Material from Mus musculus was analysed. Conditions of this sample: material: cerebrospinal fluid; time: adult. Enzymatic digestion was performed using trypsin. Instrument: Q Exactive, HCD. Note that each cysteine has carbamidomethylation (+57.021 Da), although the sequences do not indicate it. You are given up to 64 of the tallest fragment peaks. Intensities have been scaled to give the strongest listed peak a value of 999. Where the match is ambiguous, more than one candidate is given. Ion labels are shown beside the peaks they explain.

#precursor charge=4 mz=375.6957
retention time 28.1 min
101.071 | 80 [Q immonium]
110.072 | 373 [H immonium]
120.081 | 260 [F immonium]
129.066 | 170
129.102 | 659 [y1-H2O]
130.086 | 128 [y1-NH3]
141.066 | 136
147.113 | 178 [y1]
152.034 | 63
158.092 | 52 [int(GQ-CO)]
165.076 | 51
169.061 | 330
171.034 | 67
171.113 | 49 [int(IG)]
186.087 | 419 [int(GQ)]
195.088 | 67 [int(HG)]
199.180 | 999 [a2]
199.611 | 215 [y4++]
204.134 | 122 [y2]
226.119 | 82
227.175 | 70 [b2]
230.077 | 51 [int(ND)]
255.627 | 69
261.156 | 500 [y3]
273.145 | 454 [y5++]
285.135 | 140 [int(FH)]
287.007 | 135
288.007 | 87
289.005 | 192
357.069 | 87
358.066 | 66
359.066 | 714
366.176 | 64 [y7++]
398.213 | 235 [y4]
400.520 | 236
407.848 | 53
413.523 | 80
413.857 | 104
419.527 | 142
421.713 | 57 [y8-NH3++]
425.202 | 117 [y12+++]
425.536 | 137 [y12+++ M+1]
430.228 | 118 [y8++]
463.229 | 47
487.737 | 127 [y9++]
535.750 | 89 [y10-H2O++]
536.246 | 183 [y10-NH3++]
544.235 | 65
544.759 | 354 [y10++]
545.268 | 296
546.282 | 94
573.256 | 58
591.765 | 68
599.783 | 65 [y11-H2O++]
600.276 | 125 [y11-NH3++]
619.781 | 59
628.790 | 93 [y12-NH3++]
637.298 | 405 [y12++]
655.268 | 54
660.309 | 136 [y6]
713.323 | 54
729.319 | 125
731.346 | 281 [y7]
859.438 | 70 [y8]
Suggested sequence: LIGQNDKADFHGGK
P(correct): 0.99
Molecular formula: C65H102N20O21
Mass error: +0.6 ppm
Share of listed intensity explained: 66%
Bonds covered: 11 of 13
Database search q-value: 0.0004
Source protein: Alpha-2-antiplasmin (Serpinf2, Q61247)
Residues: 455-468
Protein's organism: Mus musculus
Precursor neutral mass: 1498.754 Da
Residues the ladder does not order: G3-Q4